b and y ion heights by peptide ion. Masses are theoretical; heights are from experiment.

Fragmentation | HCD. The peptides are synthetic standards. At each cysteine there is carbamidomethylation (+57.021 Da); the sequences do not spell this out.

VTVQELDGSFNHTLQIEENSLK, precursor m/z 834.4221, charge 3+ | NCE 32
147.11	24	y1
201.12	100	b2
260.20	21	y2
300.19	4	b3
347.23	24	y3
428.25	12	b4
461.27	29	y4
557.29	12	b5
590.31	30	y5
656.35	14	y11(2+)
713.37	13	y12(2+)
719.36	43	y6
785.40	2	b7
786.90	10	y13(2+)
830.42	13	y14(2+)
832.44	34	y7
842.43	3	b8
858.93	71	y15(2+)
916.44	60	y16(2+)
956.48	3	b17(2+)
960.50	29	y8
972.99	60	y17(2+)
1021.00	4	b18(2+)
1037.51	64	y18(2+)
1073.58	33	y9
1076.53	2	b10
1101.54	24	y19(2+)
1151.07	18	y20(2+)
1174.63	35	y10
1201.60	8	y21(2+)
1311.69	18	y11
1425.73	8	y12
1572.80	6	y13
1659.83	1	y14
1669.82	1	b15
1716.86	3	y15
1831.88	3	y16

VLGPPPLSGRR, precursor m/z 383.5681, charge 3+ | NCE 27
175.12	3	y1
213.16	7	b2
270.18	1	b3
343.21	3	y6(2+)
388.24	1	y3
391.74	15	y7(2+)
440.26	12	y8(2+)
468.77	100	y9(2+)
475.27	1	y4
525.31	20	y10(2+)
588.36	1	y5
685.41	6	y6
782.46	9	y7

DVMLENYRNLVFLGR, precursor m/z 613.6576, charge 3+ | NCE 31
175.12	2	y1
215.10	27	b2
232.14	2	y2
246.65	1	y4(2+)
345.22	2	y3
346.14	9	b3
459.23	1	b4
487.80	2	y8(2+)
492.29	13	y4
511.24	1	b8(2+)
568.26	1	b9(2+)
569.33	4	y9(2+)
588.27	1	b5
591.36	7	y5
624.81	1	b10(2+)
626.35	15	y10(2+)
690.87	46	y11(2+)
704.45	1	y6
747.41	61	y12(2+)
804.42	5	b13(2+)
812.94	100	y13(2+)
818.49	2	y7
862.47	1	y14(2+)
1021.48	1	b8
1135.52	1	b9
1248.60	1	b10
1347.67	1	b11

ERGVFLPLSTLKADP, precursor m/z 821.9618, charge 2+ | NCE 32
116.07	8	y1
231.10	5	y2
400.23	19	b7(2+)
430.23	10	y4
456.77	10	b8(2+)
589.31	7	b5
702.39	52	b6
706.92	48	b13(2+)
764.43	100	b14(2+)
912.53	14	b8
999.56	8	b9
1100.61	22	b10
1213.69	30	b11

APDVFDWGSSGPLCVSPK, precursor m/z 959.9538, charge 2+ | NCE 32
147.11	9	y1
169.10	16	b2
244.17	43	y2
284.12	100	b3
331.20	50	y3
383.19	53	b4
430.27	11	y4
530.26	14	b5
590.30	28	y5
637.81	1	y12(2+)
645.29	33	b6
703.38	1	y6
800.43	19	y7
831.37	9	b7
857.45	32	y8
888.39	5	b8
924.44	4	y17(2+)
944.49	28	y9
975.42	1	b9
1031.52	26	y10
1062.45	1	b10
1088.54	86	y11
1119.47	3	b11
1274.62	45	y12
1329.61	1	b13
1389.65	39	y13
1536.72	31	y14
1635.78	3	y15
1750.81	3	y16

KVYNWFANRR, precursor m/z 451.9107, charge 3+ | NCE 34
175.12	18	y1
228.17	1	b2
258.65	1	y4(2+)
331.22	1	y2
332.19	2	y5(2+)
425.23	7	y6(2+)
445.26	1	y3
482.25	14	y7(2+)
516.30	3	y4
563.78	100	y8(2+)
613.31	88	y9(2+)
663.37	2	y5
691.36	1	b5
849.45	1	y6
963.49	1	y7

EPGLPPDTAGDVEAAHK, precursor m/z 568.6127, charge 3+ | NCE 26
147.11	1	y1
227.10	1	b2
284.12	1	b3
284.17	1	y2
327.68	1	y6(2+)
355.21	1	y3
385.20	1	y7(2+)
397.21	1	b4
413.71	1	y8(2+)
426.25	1	y4
449.22	1	y9(2+)
494.26	1	b5
499.75	1	y10(2+)
555.29	1	y5
605.79	4	y12(2+)
654.31	100	y13(2+)
706.34	1	b7
710.86	1	y14(2+)
739.37	1	y15(2+)
769.38	1	y7
807.39	1	b8
826.41	2	y8
878.43	1	b9
897.44	1	y9
935.45	1	b10
998.49	1	y10
1050.47	1	b11
1210.57	1	y12

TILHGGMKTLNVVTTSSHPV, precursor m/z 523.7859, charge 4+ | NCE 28
215.14	47	y2
314.16	4	y6(2+)
328.22	3	b3
352.20	8	y3
364.68	5	y7(2+)
389.55	3	b11(3+)
422.57	2	b12(3+)
439.23	10	y4
465.28	5	b4
470.26	3	b9(2+)
489.28	4	b14(3+)
522.30	2	b5
526.26	28	y5
526.80	8	b10(2+)
543.29	2	y16(3+)
579.32	2	b6
583.82	31	b11(2+)
626.67	2	y18(3+)
627.31	40	y6
633.36	68	b12(2+)
682.89	8	b13(2+)
710.37	14	b7
728.36	100	y7
827.43	11	y8
838.46	4	b8
939.50	2	y18(2+)
939.51	2	b9
1052.59	4	b10

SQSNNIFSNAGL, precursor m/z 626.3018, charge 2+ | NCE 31
132.10	72	y1
189.12	100	y2
216.10	67	b2
260.16	34	y3
303.13	11	b3
374.20	14	y4
417.17	6	b4
461.24	19	y5
531.22	38	b5
608.30	41	y6
644.30	71	b6
791.37	13	b7
878.40	4	b8
992.44	7	b9
1063.48	8	b10

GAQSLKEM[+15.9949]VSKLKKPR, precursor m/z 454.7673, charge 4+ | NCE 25
129.07	18	b2
175.12	1	y1
257.12	5	b3
264.68	1	y4(2+)
272.17	1	y2
321.23	1	y5(2+)
344.16	2	b4
357.69	1	b7(2+)
368.23	1	y9(3+)
385.27	1	y6(2+)
400.27	1	y3
411.24	1	y10(3+)
428.79	2	y7(2+)
453.94	10	y11(3+)
457.24	1	b5
478.32	2	y8(2+)
491.64	14	y12(3+)
515.63	1	b14(3+)
520.65	100	y13(3+)
528.36	1	y4
551.84	1	y9(2+)
563.33	63	y14(3+)
587.01	1	y15(3+)
616.36	2	y10(2+)
641.45	1	y5
680.41	2	y11(2+)
714.38	1	b7
736.95	1	y12(2+)

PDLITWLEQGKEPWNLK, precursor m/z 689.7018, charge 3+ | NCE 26
147.11	7	y1
213.09	51	b2
260.20	8	y2
326.17	54	b3
374.24	8	y3
439.26	23	b4
540.30	6	b5
550.30	8	y9(2+)
614.82	6	y10(2+)
657.37	19	y5
671.36	14	y11(2+)
705.87	6	b12(2+)
726.38	9	b6
754.39	2	b13(2+)
764.40	30	y12(2+)
786.41	8	y6
814.93	100	y13(2+)
839.47	5	b7
871.47	61	y14(2+)
928.01	56	y15(2+)
971.53	8	y8
985.52	40	y16(2+)
1099.59	2	y9
1228.63	2	y10
1341.72	2	y11

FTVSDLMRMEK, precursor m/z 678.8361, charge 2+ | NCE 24
147.11	41	y1
249.12	66	b2
550.25	16	b5
554.78	100	y9(2+)
563.30	14	y4
605.30	62	y10(2+)
694.34	28	y5
807.42	42	y6
922.45	36	y7
950.48	15	b8
1009.48	89	y8
1081.52	17	b9
1108.55	77	y9
1210.56	37	b10